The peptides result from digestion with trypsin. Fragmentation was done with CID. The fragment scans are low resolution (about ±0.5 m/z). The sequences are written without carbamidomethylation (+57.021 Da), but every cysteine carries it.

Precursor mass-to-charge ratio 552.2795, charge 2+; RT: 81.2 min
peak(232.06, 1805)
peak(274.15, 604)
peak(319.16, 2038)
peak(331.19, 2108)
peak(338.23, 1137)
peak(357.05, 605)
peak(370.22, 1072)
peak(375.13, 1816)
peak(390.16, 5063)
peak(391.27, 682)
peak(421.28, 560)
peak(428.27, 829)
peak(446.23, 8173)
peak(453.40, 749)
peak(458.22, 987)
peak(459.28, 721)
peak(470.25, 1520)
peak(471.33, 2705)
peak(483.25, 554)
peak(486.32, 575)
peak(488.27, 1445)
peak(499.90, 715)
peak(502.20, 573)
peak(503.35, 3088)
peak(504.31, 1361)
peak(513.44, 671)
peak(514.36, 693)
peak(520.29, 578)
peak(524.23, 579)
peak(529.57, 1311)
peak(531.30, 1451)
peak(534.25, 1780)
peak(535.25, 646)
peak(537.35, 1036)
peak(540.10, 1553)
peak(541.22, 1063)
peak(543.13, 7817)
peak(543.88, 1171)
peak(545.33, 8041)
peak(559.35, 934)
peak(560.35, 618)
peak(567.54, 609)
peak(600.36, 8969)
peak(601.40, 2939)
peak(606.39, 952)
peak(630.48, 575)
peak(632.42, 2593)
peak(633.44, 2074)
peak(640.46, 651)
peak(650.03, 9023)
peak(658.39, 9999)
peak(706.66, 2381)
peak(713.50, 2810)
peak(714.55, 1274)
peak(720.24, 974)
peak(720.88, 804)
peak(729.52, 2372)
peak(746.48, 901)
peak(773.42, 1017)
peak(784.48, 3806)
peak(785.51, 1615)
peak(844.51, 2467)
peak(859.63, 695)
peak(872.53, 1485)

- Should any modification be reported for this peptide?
  No, there is none to report.

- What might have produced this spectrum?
  AGMDALVDVGR, 99%

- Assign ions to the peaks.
  232.06: y2 or a3; 331.19: y3; 357.05: b4-H2O; 375.13: b4; 428.27: y4-H2O; 446.23: y4 or b5; 488.27: y9^2; 531.30: a6; 543.13: parent-H2O^2; 545.33: y5; 559.35: b6; 658.39: y6; 729.52: y7; 773.42: b8; 844.51: y8; 872.53: b9